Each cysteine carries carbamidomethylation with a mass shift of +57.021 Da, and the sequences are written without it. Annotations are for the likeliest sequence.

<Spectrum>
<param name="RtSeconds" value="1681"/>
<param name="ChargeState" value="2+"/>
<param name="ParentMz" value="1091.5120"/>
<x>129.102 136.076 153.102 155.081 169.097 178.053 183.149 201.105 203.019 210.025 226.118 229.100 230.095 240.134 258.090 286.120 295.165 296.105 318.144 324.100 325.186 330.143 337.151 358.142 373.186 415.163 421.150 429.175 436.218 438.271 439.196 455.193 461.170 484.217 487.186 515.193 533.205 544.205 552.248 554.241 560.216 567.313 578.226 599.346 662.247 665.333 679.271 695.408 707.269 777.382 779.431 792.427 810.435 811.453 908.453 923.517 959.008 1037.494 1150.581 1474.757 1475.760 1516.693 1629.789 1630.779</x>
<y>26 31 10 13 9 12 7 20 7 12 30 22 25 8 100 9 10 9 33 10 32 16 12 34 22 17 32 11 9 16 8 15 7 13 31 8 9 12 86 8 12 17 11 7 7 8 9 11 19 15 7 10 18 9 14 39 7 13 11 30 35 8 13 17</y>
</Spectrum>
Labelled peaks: 295.165 y2 +YL, 455.193 y3 +C, 552.248 y4 +P, 665.333 y5 +L, 908.453 y7 +KD, 1037.494 y8 +E, 1150.581 y9 +I, 1474.757 y12 +PQV, 318.144 b3 +YGP, 578.226 b5 +ME, 707.269 b6 +E, 1516.693 b13, 1629.789 b14 +L, 560.216 b5-H2O, 679.271 a6, 286.120 int(GPM), 325.186 int(PQV), 358.142 int(PME), 415.163 int(GPME), 421.150 int(PCY), 438.271 int(PQVI), 487.186 int(PMEE), 567.313 int(PQVIE), 695.408 int(PQVIEK), 136.076 imm Y, 1475.760 y12 iso1, 1630.779 b14 iso1
Best match: YGPMEEPQVIEKDLPCYL as its M+1 isotope (0.90)
Modified residues: only the fixed ones
Calculated mass: 2180.0170 Da
Explained intensity: 50%
From protein: Phospholipid hydroperoxide glutathione peroxidase GPX4 (Gpx4, O70325)
Position in protein: 180-197
Organism: Mus musculus

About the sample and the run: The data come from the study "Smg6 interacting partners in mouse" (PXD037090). In terms of species, the sample is from Mus musculus. Experimental condition: material: testis lysate; treatment: immunoprecipitation with anti-SMG7. Protease: trypsin. The fragmentation method was HCD, and the measurements were made on LTQ Orbitrap Elite.